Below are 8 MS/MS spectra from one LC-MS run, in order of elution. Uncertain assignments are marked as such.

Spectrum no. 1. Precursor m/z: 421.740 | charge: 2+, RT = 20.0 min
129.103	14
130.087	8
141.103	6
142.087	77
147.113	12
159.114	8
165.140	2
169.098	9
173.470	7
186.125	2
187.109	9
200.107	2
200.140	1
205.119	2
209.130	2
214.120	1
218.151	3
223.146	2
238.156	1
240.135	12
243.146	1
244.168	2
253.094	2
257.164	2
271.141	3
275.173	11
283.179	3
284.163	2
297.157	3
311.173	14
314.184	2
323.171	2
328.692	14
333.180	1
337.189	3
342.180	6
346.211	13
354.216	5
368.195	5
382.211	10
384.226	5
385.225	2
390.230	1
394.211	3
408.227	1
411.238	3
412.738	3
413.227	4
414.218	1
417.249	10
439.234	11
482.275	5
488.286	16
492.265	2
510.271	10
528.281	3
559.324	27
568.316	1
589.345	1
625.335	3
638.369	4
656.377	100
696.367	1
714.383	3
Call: K[Carboxymethyl]PAAAAGAK (75%); something else (25%)
Peak identities: 129.10 [y1-H2O+] | 130.09 [y1-NH3+] | 141.10 [internal PA-CO] | 147.11 [y1+] | 159.11 [a1+] | 169.10 [internal PA] | 200.14 [y2-H2O+] | 209.13 [y5++] | 214.12 [internal AAA] | 218.15 [y2+] | 240.14 [b5-H2O++] | 257.16 [y3-H2O+] | 271.14 [internal AAAG] | 275.17 [y3+] | 284.16 [b2+] | 311.17 [internal PAAA] | 328.69 [y8++] | 337.19 [b3-H2O+] | 346.21 [y4+] | 382.21 [internal PAAAA] | 408.23 [b4-H2O+] | 412.74 [precursor-H2O++] | 413.23 [precursor-NH3++] | 417.25 [y5+] | 439.23 [internal PAAAAG] | 488.29 [y6+] | 559.32 [y7+] | 568.32 [b6+] | 625.34 [b7+] | 656.38 [y8+] | 696.37 [b8+]

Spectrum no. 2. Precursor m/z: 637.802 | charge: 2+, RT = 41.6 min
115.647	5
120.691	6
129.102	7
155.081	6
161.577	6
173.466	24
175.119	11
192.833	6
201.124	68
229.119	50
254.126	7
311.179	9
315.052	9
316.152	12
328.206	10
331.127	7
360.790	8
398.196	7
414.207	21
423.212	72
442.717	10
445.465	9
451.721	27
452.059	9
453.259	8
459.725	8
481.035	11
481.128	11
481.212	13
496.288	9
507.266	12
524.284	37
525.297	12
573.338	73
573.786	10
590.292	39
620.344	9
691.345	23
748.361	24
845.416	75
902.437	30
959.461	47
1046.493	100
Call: VESGGPGTSAAS[Formyl]AR (45%); VESGGPGTS[Formyl]AASAR (40%); something else (15%)
Peak identities, assuming the first: 155.08 [internal GP] | 175.12 [y1+] | 201.12 [a2+] | 229.12 [b2+] | 316.15 [b3+] | 331.13 [internal ESGG] | 423.21 [y9++] | 442.72 [y10-H2O++] | 451.72 [y10++] | 590.29 [y6+] | 691.35 [y7+] | 748.36 [y8+] | 845.42 [y9+] | 902.44 [y10+] | 959.46 [y11+] | 1046.49 [y12+]

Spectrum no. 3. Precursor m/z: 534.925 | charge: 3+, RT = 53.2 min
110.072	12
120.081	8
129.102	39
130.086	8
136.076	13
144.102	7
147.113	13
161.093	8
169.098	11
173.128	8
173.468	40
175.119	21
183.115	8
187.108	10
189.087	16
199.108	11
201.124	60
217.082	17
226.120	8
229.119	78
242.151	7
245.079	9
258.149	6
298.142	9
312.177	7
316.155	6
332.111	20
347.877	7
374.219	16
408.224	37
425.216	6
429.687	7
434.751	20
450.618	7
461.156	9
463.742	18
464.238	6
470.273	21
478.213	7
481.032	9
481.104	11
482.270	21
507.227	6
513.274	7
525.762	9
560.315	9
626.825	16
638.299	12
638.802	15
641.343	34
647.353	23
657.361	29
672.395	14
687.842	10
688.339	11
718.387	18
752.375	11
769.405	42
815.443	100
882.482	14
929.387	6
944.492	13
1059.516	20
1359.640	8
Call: VEVSEDEPASK[Carboxymethyl]AQR (75%); something else (25%)
Peak identities: 169.10 [internal PA] | 175.12 [y1+] | 187.11 [internal VS] | 189.09 [internal SE-CO] | 201.12 [a2+] | 217.08 [internal SE] | 229.12 [b2+] | 245.08 [internal ED] | 258.15 [internal K[Carboxymethyl]A] | 298.14 [internal EPA] | 316.16 [internal EVS] | 332.11 [internal SED] | 374.22 [y3+] | 408.22 [y7++] | 461.16 [internal SEDE] | 463.74 [y8-H2O++] | 464.24 [y8-NH3++] | 513.27 [internal PASK[Carboxymethyl]A] | 560.32 [y4+] | 638.30 [y11++] | 638.80 [y11++ iso1] | 647.35 [y5+] | 687.84 [y12++] | 688.34 [y12++ iso1] | 718.39 [y6+] | 815.44 [y7+] | 944.49 [y8+] | 1059.52 [y9+]

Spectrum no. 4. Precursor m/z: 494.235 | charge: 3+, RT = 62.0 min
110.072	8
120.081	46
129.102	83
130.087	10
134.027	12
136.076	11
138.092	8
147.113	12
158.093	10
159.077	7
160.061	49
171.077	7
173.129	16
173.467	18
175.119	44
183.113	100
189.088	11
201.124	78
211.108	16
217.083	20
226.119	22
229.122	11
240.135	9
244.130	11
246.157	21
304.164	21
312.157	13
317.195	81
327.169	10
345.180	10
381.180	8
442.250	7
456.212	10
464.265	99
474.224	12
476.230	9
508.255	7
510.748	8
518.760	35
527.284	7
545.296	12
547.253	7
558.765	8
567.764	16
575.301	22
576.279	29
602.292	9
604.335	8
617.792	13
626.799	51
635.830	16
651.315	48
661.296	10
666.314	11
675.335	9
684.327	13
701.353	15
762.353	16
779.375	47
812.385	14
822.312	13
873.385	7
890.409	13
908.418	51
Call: no confident match

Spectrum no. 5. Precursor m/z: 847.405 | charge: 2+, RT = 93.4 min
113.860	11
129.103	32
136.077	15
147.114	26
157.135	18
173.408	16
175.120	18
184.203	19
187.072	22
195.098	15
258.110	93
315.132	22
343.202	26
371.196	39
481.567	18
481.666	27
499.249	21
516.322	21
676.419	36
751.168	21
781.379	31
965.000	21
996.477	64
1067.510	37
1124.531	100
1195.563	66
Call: ADALQAGASQFETS[Formyl]AAK (65%); ADALQAGASQFET[Formyl]SAAK (20%); something else (15%)
Peak identities, assuming the first: 129.10 [y1-H2O+] | 147.11 [y1+] | 187.07 [b2+] | 258.11 [b3+] | 343.20 [a4+] | 371.20 [b4+] | 499.25 [b5+] | 781.38 [y7+] | 996.48 [y9+] | 1067.51 [y10+] | 1124.53 [y11+] | 1195.56 [y12+]

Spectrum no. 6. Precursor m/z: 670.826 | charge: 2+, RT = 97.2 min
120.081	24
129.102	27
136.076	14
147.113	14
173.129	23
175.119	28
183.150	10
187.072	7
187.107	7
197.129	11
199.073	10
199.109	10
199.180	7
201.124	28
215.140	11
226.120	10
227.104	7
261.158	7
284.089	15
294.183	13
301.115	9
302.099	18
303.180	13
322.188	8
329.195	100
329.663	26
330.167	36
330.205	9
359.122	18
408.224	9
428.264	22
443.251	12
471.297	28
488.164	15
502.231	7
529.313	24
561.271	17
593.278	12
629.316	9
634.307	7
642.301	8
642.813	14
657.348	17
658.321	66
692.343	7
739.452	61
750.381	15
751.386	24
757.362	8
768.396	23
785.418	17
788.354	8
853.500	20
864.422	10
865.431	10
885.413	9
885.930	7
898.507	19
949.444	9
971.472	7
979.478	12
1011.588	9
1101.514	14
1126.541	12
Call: [Formyl]-GSEGENPLTVPGR (85%); something else (15%)
Peak identities: 175.12 [y1+] | 284.09 [b3-H2O+] | 301.12 [internal GEN] | 302.10 [b3+] | 329.20 [y3+] | 359.12 [b4+] | 428.26 [y4+] | 488.16 [b5+] | 529.31 [y5+] | 739.45 [y7+] | 853.50 [y8+]

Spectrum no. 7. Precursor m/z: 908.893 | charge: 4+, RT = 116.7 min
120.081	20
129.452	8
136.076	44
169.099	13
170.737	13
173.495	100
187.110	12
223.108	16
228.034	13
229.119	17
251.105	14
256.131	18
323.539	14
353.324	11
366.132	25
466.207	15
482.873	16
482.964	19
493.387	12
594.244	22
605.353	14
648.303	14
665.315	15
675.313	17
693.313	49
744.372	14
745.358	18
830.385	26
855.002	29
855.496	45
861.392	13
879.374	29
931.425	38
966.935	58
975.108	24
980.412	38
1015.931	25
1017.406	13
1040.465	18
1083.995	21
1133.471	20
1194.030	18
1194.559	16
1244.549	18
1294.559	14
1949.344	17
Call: YSDVEVPASVTGYSFASDGDSGTC[Carboxymethyl]S[Phospho]PLRHSFQK (40%); YSDVEVPASVTGYSFASDGDSGTC[Carboxymethyl]SPLRHS[Phospho]FQK (30%); YSDVEVPASVTGYSFASDGDS[Phospho]GTC[Carboxymethyl]SPLRHSFQK (10%); something else (20%)
Peak identities, assuming the first: 120.08 [imm F] | 136.08 [imm Y] | 169.10 [internal PA] | 187.11 [internal SV] | 223.11 [a2+] | 229.12 [internal VE] | 251.11 [b2+] | 256.13 [internal PAS] | 366.13 [b3+] | 594.24 [b5+] | 665.32 [a6+] | 693.31 [b6+] | 830.39 [y15-H3PO4++] | 879.37 [y15++] | 931.43 [y17-H3PO4++] | 966.94 [y18-H3PO4++] | 980.41 [y17++] | 1015.93 [y18++] | 1040.47 [y19-H3PO4++] | 1084.00 [y20-H3PO4++] | 1194.03 [y22-H3PO4++] | 1244.55 [y23-H3PO4++]

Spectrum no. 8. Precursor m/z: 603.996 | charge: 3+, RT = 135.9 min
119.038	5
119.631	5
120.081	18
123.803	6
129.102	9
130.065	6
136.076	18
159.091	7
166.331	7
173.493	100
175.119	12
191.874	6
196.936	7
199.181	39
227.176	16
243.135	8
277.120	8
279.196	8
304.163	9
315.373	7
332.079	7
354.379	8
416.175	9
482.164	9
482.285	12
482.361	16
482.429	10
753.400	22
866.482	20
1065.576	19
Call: LLEFELAQLTK[Carboxymethyl]QYR (35%); something else (65%)
Peak identities: 120.08 [imm F] | 136.08 [imm Y] | 175.12 [y1+] | 199.18 [a2+] | 227.18 [b2+] | 753.40 [y5+] | 866.48 [y6+] | 1065.58 [y8+]

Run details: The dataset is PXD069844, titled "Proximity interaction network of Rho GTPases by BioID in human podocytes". Sample from Homo sapiens. The sample: material: immortalized podocytes, streptavidin pulldown; treatment: BioID bait Rac1; genotype: wild type. Proteins were proteolysed with trypsin. Which instrument? Orbitrap Fusion.